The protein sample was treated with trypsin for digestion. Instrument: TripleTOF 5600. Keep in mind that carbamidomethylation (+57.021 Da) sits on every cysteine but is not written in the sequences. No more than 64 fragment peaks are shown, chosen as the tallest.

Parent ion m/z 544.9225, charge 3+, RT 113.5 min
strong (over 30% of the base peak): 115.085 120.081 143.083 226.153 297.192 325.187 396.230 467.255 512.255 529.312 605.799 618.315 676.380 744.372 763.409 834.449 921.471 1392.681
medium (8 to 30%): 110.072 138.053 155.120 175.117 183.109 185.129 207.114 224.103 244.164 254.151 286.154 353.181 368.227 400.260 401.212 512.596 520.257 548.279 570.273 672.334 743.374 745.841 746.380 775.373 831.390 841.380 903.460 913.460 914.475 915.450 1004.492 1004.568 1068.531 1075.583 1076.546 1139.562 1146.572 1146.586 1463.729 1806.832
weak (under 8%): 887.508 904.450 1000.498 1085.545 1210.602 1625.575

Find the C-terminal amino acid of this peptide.
That is lysine (K).

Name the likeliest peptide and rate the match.
AAS[Phospho]IAAM[Oxidation]SASFERPK
Chance of being right: 0.99

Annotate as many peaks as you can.
244.164	y2
400.260	y3
529.312	y4
676.380	y5
763.409	y6
834.449	y7
921.471	y8
1068.531	y9
1139.562	y10
570.273	y10 2+
1210.602	y11
605.799	y11 2+
745.841	y13 2+
143.083	b2
746.380	y6-NH3
903.460	y8-H2O
904.450	y8-NH3
1146.586	y11-CH4SO
1392.681	y13-H3PO4
1463.729	y14-H3PO4
325.187	b4-H3PO4
396.230	b5-H3PO4
467.255	b6-H3PO4
115.085	a2
512.255	precursor-H3PO4 3+
185.129	int(IA)
286.154	int(ER)
120.081	imm F

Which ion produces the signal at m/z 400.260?
The signal at m/z 400.260 corresponds to y3, namely the last 3 residues (RPK), charge 1+.